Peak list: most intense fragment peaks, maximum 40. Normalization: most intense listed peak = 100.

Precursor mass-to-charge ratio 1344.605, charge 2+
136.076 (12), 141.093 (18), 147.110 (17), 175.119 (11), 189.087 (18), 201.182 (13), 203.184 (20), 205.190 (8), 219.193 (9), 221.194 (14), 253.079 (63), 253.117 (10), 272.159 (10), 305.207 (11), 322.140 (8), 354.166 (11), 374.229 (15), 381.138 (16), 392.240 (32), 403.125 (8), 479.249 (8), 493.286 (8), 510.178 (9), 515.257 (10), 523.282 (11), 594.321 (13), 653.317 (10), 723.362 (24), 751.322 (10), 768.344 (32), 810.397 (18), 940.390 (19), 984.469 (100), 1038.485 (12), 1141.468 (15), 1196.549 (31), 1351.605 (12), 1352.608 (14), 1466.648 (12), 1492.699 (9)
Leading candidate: [iTRAQ8plex]-SMAESPMPELDPDPWWGPGER [90%]
Mods: an iTRAQ 8-plex tag on the N-terminus
Bonds covered: 10 of 20
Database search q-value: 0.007
Protein match: Epoxide hydrolase (C7M84_013199, A0A3R7M6S0)
Protein's organism: Penaeus vannamei
Residues the ladder does not order: P6-M7, P8-D11, P12-D13, P14-W16, G17-E20
Peaks accounted for: {"984.469": "y8", "392.240": "b1", "768.344": "y13-H2O++", "1196.549": "y10", "723.362": "b4", "810.397": "b5", "594.321": "b3", "1038.485": "b7", "523.282": "b2", "175.119": "y1", "515.257": "y5", "1492.699": "b11"}

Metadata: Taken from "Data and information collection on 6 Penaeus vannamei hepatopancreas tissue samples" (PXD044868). Organism(s): Penaeus vannamei. Sample details: material: hepatopancreas; treatment: white spot syndrome virus infection; time: 12 h post infection. The digest was prepared with trypsin. Instrument used: Q Exactive HF.